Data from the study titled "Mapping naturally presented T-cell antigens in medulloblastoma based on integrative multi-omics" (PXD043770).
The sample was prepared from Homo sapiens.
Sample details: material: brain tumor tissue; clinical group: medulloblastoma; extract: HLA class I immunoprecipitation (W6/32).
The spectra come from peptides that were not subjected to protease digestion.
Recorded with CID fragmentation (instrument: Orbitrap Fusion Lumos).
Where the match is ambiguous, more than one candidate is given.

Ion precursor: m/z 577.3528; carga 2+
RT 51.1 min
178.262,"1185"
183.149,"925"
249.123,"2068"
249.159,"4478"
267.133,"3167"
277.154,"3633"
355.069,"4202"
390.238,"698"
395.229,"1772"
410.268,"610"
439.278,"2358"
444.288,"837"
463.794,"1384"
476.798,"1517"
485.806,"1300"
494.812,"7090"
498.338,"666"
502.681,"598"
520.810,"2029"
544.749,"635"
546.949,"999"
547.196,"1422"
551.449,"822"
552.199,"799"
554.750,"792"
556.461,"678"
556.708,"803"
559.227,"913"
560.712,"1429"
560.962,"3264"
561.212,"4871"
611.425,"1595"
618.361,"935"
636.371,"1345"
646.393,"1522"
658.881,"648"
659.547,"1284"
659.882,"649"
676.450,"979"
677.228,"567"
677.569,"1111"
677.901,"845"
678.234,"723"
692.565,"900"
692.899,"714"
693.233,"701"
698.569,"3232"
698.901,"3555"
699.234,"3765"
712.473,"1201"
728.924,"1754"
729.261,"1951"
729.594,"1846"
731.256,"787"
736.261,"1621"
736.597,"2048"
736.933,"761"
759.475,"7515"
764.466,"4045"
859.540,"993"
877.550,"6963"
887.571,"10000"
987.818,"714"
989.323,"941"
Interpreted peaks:
* 887.571 = b7
* 759.475 = b6
* 494.812 = b8++
* 877.550 = y7
* 249.159 = a2
* 764.466 = y6
* 277.154 = b2
* 267.133 = y2
* 439.278 = y7++
* 249.123 = y2-H2O
* 520.810 = y8++
* 395.229 = y3
* 646.393 = b5
* 636.371 = y5
* 485.806 = b8-H2O++
* 859.540 = y7-H2O
* 618.361 = y5-H2O
* 444.288 = b7++
* 390.238 = b3
* 498.338 = KQIK internal
Ranking:
#1 IYIKQIKTF (firm, 99%)
Calculated monoisotopic mass: 1152.6907 Da
Matched intensity: 50%
Bonds covered: 8 of 8
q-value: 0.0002
From protein: Retinoblastoma-like protein 2 (RBL2, Q08999)
Precursor neutral mass: 1152.691 Da